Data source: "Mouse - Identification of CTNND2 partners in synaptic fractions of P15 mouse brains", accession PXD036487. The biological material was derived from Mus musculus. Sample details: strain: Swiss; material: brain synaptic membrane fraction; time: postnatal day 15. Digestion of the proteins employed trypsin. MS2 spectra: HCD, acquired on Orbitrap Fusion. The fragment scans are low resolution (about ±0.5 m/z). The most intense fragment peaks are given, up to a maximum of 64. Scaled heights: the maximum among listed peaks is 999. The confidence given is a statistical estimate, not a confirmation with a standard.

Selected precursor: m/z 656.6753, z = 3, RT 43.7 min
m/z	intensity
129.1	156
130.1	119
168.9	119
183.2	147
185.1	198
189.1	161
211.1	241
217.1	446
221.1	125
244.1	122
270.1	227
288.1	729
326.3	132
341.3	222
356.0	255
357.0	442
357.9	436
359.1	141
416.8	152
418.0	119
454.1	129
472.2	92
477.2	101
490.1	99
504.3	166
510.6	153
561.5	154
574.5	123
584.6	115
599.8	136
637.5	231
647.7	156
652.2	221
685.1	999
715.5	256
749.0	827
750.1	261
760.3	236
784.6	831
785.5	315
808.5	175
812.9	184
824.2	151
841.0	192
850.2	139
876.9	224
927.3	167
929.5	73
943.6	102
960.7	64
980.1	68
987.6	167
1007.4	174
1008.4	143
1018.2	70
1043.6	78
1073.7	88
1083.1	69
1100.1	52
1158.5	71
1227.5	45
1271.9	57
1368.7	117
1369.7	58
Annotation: y1-H2O at 129.1, a2 at 189.1, b2 at 217.1, y2 at 244.1, b3-H2O at 270.1, b3 at 288.1, y3 at 341.3, b5-H2O or b10-H2O++ at 454.1, b5 at 472.2, y4 at 504.3, y12++ at 685.1, y14++ at 749.0, y15++ at 784.6, y16++ at 841.0, y17++ at 876.9, y8 at 929.5, y9 at 1043.6, y10 at 1158.5, y11 at 1271.9, y12 at 1368.7, y12 M+1 at 1369.7
Candidates:
* SEALAGAPLDNAPKEYPPK (99%)
Mods: none | Chemical formula: C88H138N22O29 | Intensity explained: 46% | Bond coverage: 12 of 18 | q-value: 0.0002 | From protein: Large ribosomal subunit protein bL12m (Mrpl12, Q9DB15) | Observed mass: 1967.004 Da